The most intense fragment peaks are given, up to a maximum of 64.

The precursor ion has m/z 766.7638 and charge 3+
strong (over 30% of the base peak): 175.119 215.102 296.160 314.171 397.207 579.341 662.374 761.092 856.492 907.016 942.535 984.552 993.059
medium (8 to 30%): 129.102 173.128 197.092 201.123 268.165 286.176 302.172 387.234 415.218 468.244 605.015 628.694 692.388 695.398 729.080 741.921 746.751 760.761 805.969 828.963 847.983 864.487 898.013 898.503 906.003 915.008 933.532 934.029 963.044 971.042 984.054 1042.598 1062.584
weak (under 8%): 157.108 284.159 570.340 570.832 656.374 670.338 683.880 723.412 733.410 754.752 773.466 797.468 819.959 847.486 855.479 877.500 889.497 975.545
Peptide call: [Acetyl]-ATVTATTKVPEIRDVTRIER
Estimated probability: 99%
Modified residues: acetylation on the N-terminus; Theoretical neutral mass: 2297.2703 Da; Precursor mass error: -0.3 ppm; Explained intensity: 85%; Bond coverage: 12 of 19; Neutral mass: 2297.270 Da
Labelled peaks: 157.108 (y1-H2O), 173.128 (internal-TV-CO), 175.119 (y1), 197.092 (b2-H2O), 201.123 (internal-TV), 215.102 (b2), 284.159 (internal-TVT-H2O), 286.176 (a3), 296.160 (b3-H2O), 302.172 (internal-TVT), 314.171 (b3), 387.234 (y6^2), 397.207 (b4-H2O), 415.218 (b4), 468.244 (b5-H2O), 570.340 (y9-H2O^2), 570.832 (y9-NH3^2), 579.341 (y9^2), 662.374 (y17^3), 670.338 (b7-H2O), 683.880 (y11-NH3^2), 692.388 (y11^2), 695.398 (y18^3), 729.080 (y19^3), 733.410 (y12-NH3^2), 741.921 (y12^2), 760.761 (prec-H2O^3), 761.092 (prec-NH3^3), 773.466 (y6), 805.969 (y13^2), 847.486 (y14-H2O^2), 847.983 (y14-NH3^2), 856.492 (y14^2), 898.013 (y15-H2O^2), 907.016 (y15^2), 933.532 (y16-H2O^2), 934.029 (y16-NH3^2), 942.535 (y16^2), 984.054 (y17-H2O^2), 984.552 (y17-NH3^2), 993.059 (y17^2), 1042.598 (y18^2), 1062.584 (b19^2)

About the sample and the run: Taxonomy: Homo sapiens. Recorded for this sample: material: ejaculated spermatozoa. Digestion protease: trypsin. The fragments were produced by HCD.